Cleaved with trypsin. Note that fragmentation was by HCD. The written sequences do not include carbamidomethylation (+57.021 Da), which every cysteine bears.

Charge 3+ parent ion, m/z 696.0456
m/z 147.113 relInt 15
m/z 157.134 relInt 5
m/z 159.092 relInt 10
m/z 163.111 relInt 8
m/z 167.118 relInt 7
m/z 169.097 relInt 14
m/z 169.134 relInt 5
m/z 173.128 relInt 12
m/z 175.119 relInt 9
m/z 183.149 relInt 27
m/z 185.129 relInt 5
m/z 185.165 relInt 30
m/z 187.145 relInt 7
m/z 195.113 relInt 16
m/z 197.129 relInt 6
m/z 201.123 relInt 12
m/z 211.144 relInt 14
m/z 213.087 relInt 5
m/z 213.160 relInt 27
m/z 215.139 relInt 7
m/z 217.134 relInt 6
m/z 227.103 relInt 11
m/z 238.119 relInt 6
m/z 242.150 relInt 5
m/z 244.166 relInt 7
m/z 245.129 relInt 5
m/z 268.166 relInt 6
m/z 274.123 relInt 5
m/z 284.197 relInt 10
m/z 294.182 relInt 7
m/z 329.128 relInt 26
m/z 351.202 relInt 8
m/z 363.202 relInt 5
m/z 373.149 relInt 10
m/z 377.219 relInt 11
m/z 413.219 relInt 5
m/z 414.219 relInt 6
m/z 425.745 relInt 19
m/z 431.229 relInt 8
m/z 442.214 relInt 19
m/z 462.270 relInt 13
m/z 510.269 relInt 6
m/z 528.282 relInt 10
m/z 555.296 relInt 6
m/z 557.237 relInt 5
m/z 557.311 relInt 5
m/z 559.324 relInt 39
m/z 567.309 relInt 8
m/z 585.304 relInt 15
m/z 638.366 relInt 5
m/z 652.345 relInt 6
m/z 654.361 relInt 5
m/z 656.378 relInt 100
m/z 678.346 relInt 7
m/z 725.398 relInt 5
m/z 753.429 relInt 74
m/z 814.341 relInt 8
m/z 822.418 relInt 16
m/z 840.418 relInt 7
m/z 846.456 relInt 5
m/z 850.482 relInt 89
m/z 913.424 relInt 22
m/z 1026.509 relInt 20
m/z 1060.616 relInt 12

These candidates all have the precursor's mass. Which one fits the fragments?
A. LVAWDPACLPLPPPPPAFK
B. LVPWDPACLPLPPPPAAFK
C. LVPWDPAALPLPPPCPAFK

Choice A (LVAWDPACLPLPPPPPAFK).

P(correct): 0.99
What each peak is:
y1	147.113
y2	294.182
y4	462.270
y5	559.324
y6	656.378
y7	753.429
y7++	377.219
y8	850.482
y8++	425.745
y10	1060.616
b2	213.160
b3	284.197
b5	585.304
b8	913.424
b9	1026.509
a2	185.165
a5	557.311
internal PP-CO	167.118
internal PA	169.097
internal LP-CO	183.149
internal PP	195.113
internal LP	211.144
internal DP	213.087
internal CL	274.123
internal PAC	329.128
internal PPPA	363.202
internal AWD	373.149
internal PPAF	413.219
internal PACL	442.214
internal PPPAF	510.269
internal PACLPL	652.345
immonium W	159.092